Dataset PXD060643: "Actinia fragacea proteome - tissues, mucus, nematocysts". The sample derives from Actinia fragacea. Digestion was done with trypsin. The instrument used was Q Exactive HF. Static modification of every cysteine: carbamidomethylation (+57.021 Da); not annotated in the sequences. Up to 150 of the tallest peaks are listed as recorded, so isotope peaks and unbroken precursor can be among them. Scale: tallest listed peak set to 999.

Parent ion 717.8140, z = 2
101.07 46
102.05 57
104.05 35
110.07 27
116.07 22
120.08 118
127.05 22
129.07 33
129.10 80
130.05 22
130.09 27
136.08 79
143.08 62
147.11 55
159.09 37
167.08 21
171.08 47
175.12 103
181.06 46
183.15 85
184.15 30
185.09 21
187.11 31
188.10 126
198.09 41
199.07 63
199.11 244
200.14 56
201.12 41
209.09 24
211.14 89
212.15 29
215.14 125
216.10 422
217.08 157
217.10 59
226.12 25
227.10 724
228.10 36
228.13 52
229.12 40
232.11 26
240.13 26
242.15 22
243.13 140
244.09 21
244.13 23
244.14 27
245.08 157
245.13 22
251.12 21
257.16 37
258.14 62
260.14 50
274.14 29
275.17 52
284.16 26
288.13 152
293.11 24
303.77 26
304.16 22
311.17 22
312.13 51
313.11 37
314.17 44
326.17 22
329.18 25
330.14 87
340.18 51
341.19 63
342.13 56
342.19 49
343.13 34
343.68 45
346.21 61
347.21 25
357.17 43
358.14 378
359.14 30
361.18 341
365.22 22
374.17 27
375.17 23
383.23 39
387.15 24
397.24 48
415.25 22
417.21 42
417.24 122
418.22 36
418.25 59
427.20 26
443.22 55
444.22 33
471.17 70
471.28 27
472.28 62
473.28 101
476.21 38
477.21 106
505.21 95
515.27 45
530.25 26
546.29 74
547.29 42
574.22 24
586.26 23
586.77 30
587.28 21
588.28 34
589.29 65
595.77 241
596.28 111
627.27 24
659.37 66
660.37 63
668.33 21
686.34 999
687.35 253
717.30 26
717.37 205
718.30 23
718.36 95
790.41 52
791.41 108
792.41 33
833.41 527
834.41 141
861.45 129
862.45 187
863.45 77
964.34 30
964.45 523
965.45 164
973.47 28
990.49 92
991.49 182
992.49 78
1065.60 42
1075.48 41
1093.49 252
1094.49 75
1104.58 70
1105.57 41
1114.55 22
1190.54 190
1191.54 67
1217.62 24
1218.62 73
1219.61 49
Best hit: DEPEMFPLDGER [very high, 99%]
PTMs: none
Elemental formula: C61H91N15O23S
Mass error: +0.1 ppm
Intensity explained: 43%
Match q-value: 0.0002
Source protein: Sorbin and SH3 domain-containing protein 1 homolog isoform X1 (LOC116305057, A0A6P8IXZ5)
Precursor neutral mass: 1433.613 Da
Specificity: one end was not made by the enzyme
Assignments:
y1	175.12
y2	304.16
y3	361.18
y4	476.21
y5	589.29
y6	686.34
y6^2+	343.68
y7	833.41
y7^2+	417.21
y8	964.45
y9	1093.49
y10	1190.54
y10^2+	595.77
b2	245.08
b3	342.13
b4	471.17
y6-H2O	668.33
y9-H2O	1075.48
y10-H2O^2+	586.77
a2	217.08
int(PLD)	326.17
int(PEM)	358.14
int(PEMF)	505.21
E immonium	102.05
M immonium	104.05
F immonium	120.08
int(PEM) 13C	359.14
y10^2+ 13C	596.28
y6 13C	687.35
y7 13C	834.41
y8 13C	965.45
y9 13C	1094.49
y10 13C	1191.54